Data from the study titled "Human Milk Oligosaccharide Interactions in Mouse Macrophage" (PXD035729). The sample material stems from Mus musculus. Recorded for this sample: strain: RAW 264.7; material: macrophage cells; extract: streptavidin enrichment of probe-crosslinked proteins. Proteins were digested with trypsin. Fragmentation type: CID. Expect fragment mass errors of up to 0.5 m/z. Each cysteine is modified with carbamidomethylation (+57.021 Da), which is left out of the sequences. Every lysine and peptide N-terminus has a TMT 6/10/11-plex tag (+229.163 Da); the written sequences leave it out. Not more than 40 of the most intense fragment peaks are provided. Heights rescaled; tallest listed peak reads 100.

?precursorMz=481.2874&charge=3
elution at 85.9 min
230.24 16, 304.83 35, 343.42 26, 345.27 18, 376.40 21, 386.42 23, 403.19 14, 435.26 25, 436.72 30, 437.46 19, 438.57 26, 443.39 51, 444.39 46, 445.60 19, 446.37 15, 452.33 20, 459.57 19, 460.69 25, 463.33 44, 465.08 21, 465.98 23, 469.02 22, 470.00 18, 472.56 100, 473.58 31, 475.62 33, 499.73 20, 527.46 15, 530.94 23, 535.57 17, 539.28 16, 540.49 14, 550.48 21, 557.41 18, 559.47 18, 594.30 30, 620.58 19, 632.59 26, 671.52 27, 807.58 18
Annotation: 345.27 (y3 +GLR) | 557.41 (y5 +IV) | 671.52 (y6 +N) | 550.48 (y9(2+) +HQY) | 343.42 (b1 +L) | 304.83 (b3(2+) +HQ) | 386.42 (b4(2+) +Y) | 443.39 (b5(2+) +N) | 499.73 (b6(2+) +I) | 452.33 (a2) | 475.62 (p-H2O(3+))
Proposed sequence: LHQYNIVGLR
Assignment confidence: 99%
PTMs: only the fixed ones
Chemical formula: C63[13C]4H109N18[15N]O16
Intensity explained: 29%
Cleavages seen: 6 of 9
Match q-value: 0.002
From protein: Methylcrotonoyl-CoA carboxylase subunit alpha, mitochondrial (Mccc1, Q99MR8)
Taxon: Mus musculus
Specificity: one end was not made by the enzyme
Residues whose order the peaks leave open: H2-Q3, G8-R10